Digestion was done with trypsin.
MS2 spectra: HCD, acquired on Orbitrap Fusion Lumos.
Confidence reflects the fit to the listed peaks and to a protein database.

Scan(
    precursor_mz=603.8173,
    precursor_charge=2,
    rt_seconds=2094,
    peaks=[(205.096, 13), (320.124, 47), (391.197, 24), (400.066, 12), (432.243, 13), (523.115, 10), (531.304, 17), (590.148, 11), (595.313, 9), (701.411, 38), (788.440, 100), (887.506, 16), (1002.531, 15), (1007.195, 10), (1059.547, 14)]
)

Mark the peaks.
205.096 -> b_2; 320.124 -> b_3; 432.243 -> y_3; 531.304 -> y_4; 595.313 -> prec-NH3++; 701.411 -> y_6; 788.440 -> y_7; 887.506 -> y_8; 1002.531 -> b_10; 1059.547 -> y_10

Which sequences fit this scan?
  FGDVSGIVRAW (prob. 0.99)

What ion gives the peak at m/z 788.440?
m/z 788.440: y_7, the last 7 residues (SGIVRAW), charge 1+.

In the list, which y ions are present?
y3, y4, y6, y7, y8 and y10.

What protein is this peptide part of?
Uncharacterized protein (BH695_0841, A0AB33BGP6), residues 140 to 150; it is shared, with other genes numbering 1.